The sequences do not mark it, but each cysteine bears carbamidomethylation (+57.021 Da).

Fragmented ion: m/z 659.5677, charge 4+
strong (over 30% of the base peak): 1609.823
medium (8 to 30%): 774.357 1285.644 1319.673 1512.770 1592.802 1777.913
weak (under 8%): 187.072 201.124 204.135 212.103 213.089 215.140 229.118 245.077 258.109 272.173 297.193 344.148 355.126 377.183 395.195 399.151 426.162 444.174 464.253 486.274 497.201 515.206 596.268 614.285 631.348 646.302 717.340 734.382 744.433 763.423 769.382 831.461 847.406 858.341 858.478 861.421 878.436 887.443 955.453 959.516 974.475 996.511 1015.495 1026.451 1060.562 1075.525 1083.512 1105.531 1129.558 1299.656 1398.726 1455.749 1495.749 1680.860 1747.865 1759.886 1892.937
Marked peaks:
y2 272.173
y6 763.423
y8 1015.495
y9 1129.558
y9(3+) 377.183
y11 1285.644
y12 1398.726
y13 1455.749
y14 1512.770
y15 1609.823
y16 1680.860
y17 1777.913
y18 1892.937
b2 187.072
b3 258.109
b5 444.174
b6 515.206
b7 614.285
b9 858.341
b11 1026.451
y7-17 861.421
y14-17 1495.749
y15-17 1592.802
y17-18 1759.886
b4-18 355.126
b5-18 426.162
b6-18 497.201
b7-18 596.268
int VE-28 201.124
int PGG 212.103
int DP 213.089
int VE 229.118
int ED 245.077
int VED 344.148
Interpretation: EGADAAVEDPAPGGIGVNHDTSFRPR [almost certain]
Molecular formula: C111H171N35O40
Calculated monoisotopic mass: 2634.2423 Da
Mass error: -0.2 ppm
Observed mass: 2634.242 Da

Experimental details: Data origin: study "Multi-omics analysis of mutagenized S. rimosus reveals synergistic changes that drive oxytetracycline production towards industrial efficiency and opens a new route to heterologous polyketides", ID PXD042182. The material is from Streptomyces rimosus subsp. rimosus. Conditions of this sample: material: cells. Protease: trypsin. The measurements were made on Q Exactive HF. Note that fragments of known charge are reported as if singly charged.